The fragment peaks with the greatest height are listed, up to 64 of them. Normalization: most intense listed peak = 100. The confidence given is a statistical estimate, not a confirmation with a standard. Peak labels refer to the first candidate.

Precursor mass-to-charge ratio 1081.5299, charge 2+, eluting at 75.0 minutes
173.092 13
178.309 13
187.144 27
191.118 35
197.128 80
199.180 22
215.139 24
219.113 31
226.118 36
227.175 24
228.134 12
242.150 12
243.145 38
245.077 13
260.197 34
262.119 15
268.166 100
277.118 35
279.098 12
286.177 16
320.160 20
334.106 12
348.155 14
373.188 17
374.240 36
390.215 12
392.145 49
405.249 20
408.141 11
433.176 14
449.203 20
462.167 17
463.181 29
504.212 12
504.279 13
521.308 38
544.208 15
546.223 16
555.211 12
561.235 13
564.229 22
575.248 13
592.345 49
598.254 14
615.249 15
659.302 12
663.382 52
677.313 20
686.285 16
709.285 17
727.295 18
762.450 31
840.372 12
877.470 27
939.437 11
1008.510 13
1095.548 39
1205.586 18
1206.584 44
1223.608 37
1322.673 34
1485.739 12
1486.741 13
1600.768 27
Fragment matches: 173.092 -> internal TA; 187.144 -> a2; 191.118 -> internal AF-CO; 197.128 -> b2-H2O; 215.139 -> b2; 219.113 -> internal AF; 228.134 -> internal VQ; 242.150 -> internal VAA; 243.145 -> internal NK; 245.077 -> internal ED; 260.197 -> y2; 262.119 -> internal FN; 268.166 -> b3-H2O; 277.118 -> internal FE; 279.098 -> internal DY; 286.177 -> b3; 320.160 -> internal TAF; 334.106 -> internal SMD; 348.155 -> internal AFE; 374.240 -> y3; 390.215 -> internal FNK; 392.145 -> internal FED; 408.141 -> internal EDY; 433.176 -> internal SMDV; 449.203 -> internal TAFE; 462.167 -> internal QSMD; 463.181 -> internal AFED; 504.279 -> y4-NH3; 521.308 -> y4; 555.211 -> internal FEDY; 592.345 -> y5; 659.302 -> b6-H2O; 663.382 -> y6; 677.313 -> b6; 762.450 -> y7; 840.372 -> b7; 877.470 -> y8; 939.437 -> b8; 1008.510 -> y9; 1095.548 -> y10; 1206.584 -> y11-NH3; 1223.608 -> y11; 1322.673 -> y12; 1485.739 -> y13; 1486.741 -> y13 13C; 1600.768 -> y14
Best candidate: ITAFEDYVQSMDVAAFNKI - 99%
Mods: none
Chemical formula: C98H148N22O31S
Calculated mass: 2161.0402 Da
Share of listed intensity explained: 79%
Protein: Elongation factor 1-beta (EEF1B2, A0A6J2CTS1)
Location: 207-225
Measured neutral mass: 2161.045 Da
Order taken from the database: I1-T2, F4-E5, K18-I19

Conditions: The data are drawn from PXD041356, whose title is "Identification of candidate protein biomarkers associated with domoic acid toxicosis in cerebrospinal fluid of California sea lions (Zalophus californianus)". This one is from Zalophus californianus. Sample conditions: material: cerebrospinal fluid; setting: stranded animals in rehabilitation, collected post-mortem. Protease for the digest: trypsin. Instrument used: Orbitrap Fusion Lumos.